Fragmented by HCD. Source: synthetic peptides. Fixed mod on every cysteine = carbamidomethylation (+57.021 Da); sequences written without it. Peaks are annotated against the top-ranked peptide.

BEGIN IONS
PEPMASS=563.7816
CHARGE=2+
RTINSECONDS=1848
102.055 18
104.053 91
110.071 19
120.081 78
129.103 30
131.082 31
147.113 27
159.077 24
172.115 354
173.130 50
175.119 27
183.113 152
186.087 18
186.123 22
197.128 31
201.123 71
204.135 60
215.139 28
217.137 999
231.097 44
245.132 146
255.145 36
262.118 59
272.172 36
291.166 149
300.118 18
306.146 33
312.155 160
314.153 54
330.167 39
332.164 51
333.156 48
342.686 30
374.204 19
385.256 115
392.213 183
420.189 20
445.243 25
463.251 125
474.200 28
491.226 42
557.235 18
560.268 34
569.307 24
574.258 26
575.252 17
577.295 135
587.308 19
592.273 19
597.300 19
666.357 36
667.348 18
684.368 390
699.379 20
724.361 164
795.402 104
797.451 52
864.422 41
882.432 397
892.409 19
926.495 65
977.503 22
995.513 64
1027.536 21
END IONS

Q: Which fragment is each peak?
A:
- imm M, 104.05
- imm F, 120.08
- y1-H2O, 129.10
- internal SA-CO, 131.08
- y1, 147.11
- internal SA, 159.08
- internal NA, 186.09
- y2-H2O, 186.12
- y2, 204.14
- a2, 217.14
- b2, 245.13
- internal FN, 262.12
- y3, 291.17
- internal SAF, 306.15
- b3-H2O, 314.15
- b3, 332.16
- internal AFN, 333.16
- y4-H2O, 374.20
- y4, 392.21
- internal SAFN, 420.19
- y5-H2O, 445.24
- y5, 463.25
- y6-NH3, 560.27
- y6, 577.30
- y7, 724.36
- y8, 795.40
- y9-H2O, 864.42
- y9, 882.43
- y10-H2O, 977.50
- y10, 995.51

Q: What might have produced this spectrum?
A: MLSAFNATSGK
ID confidence: confident, 99%
Likely also present: VTEIPSDLPR, charge 2, m/z 563.81; its peaks: y1 175.12, b2 201.12, y2 272.17, b3 330.17, y3 385.26, y6 684.37, y7 797.45, y8 926.50, y9 1027.54